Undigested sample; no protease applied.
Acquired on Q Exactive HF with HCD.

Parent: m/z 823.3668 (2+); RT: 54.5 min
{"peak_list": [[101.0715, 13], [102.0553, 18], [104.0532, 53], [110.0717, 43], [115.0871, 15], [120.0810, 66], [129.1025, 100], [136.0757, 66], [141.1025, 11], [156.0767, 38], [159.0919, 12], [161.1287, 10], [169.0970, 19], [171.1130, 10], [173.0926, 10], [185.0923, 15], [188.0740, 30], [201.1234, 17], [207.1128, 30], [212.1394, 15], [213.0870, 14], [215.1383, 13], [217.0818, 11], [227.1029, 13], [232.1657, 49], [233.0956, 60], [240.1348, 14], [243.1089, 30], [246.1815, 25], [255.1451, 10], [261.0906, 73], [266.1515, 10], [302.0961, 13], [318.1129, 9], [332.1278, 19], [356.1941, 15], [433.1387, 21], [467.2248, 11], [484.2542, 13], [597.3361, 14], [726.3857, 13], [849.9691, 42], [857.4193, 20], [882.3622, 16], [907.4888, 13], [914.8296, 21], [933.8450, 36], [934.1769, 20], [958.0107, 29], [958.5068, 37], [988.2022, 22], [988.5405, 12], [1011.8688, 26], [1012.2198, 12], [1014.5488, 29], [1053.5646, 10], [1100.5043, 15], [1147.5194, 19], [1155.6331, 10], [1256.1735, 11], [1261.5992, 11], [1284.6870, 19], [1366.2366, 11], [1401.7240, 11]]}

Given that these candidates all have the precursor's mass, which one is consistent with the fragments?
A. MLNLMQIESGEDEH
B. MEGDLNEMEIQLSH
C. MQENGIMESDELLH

B. The b and y ions that match come to 1 for A, 11 for B and 1 for C.

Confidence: 99%
Peak identities: 101.0715 -> Q immonium, 102.0553 -> E immonium, 104.0532 -> M immonium, 110.0717 -> H immonium, 156.0767 -> y1, 233.0956 -> a2, 243.1089 -> y2, 261.0906 -> b2, 302.0961 -> int EGD, 318.1129 -> b3, 356.1941 -> y3, 433.1387 -> b4, 467.2248 -> y4-17, 484.2542 -> y4, 597.3361 -> y5, 726.3857 -> y6, 857.4193 -> y7, 1100.5043 -> y9